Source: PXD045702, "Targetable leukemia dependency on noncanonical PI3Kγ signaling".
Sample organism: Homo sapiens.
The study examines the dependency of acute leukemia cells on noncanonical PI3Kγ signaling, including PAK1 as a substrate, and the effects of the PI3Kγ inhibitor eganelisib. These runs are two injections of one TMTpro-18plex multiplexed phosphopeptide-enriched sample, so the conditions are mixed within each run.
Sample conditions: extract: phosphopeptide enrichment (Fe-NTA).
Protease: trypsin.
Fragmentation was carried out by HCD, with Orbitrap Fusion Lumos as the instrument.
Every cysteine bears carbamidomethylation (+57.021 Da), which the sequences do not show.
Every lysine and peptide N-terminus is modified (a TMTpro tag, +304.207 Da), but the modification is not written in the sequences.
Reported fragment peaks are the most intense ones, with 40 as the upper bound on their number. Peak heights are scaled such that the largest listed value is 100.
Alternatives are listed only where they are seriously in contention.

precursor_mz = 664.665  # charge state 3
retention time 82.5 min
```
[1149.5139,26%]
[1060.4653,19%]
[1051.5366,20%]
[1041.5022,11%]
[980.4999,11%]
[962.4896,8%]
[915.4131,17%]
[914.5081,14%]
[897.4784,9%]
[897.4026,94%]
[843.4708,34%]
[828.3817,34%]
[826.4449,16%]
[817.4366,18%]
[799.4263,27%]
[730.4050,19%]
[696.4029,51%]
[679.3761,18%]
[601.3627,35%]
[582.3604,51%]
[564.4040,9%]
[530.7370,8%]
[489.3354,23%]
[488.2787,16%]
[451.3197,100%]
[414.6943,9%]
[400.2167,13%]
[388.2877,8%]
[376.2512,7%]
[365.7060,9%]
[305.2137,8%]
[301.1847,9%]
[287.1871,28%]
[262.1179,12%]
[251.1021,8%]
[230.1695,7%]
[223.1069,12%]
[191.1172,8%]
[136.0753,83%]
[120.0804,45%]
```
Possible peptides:
1. NS[Phospho]LESYAFNMK (confidence 0.99)
Monoisotopic mass: 1990.9721 Da
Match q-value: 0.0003
Source protein: Heat shock cognate 71 kDa protein (HSPA8, P11142)
Residues the ladder does not order: N1-E4
Explained peaks: 451.3197: y1; 582.3604: y2; 696.4029: y3; 843.4708: y4; 914.5081: y5; 828.3817: b4; 915.4131: b5; 1149.5139: b7; 679.3761: y3-NH3; 826.4449: y4-NH3; 897.4784: y5-NH3; 488.2787: b2-H3PO4; 601.3627: b3-H3PO4; 730.4050: b4-H3PO4; 817.4366: b5-H3PO4; 897.4026: b5-H2O; 980.4999: b6-H3PO4; 1060.4653: b6-H2O; 1051.5366: b7-H3PO4; 223.1069: internal SY-CO; 251.1021: internal SY; 262.1179: internal FN; 120.0804: Imm-F; 136.0753: Imm-Y; 305.2137: cleaved tag